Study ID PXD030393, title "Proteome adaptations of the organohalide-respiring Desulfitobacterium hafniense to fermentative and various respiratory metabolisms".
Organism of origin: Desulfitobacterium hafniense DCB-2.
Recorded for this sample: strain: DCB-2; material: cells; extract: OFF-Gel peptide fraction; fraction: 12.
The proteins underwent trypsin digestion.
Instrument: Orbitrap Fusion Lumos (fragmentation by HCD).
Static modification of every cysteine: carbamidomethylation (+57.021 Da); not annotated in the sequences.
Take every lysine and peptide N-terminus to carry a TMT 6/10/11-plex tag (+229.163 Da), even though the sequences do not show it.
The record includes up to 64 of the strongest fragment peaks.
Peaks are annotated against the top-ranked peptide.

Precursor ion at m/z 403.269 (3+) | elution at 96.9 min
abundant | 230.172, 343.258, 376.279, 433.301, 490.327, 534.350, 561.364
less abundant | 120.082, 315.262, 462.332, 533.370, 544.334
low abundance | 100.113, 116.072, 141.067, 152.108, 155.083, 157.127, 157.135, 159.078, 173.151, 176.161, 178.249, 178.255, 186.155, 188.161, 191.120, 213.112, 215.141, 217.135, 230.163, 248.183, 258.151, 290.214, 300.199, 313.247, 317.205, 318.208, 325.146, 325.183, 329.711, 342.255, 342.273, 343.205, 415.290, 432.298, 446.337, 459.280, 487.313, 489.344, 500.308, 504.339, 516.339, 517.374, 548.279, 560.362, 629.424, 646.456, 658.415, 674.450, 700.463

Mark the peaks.
- 120.082: Imm-F
- 141.067: internal-TG-H2O
- 159.078: internal-TG
- 215.141: internal-LT
- 230.172: intact tag
- 315.262: a1
- 343.258: b1
- 376.279: y1
- 415.290: y2-H2O
- 433.301: y2
- 462.332: a2
- 490.327: b2
- 516.339: y3-H2O
- 533.370: a3
- 534.350: y3
- 561.364: b3
- 629.424: y4-H2O
- 646.456: a4
- 674.450: b4
- 700.463: y5-H2O

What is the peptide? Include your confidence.
#1 IFALTGK: 98%

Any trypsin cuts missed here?
Missed cleavages: none.

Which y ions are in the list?
y1, y2 and y3.

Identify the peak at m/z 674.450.
mz=674.450; ion=b4; description=the first 4 residues (IFAL), charge 1+

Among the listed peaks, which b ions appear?
b1, b2, b3 and b4.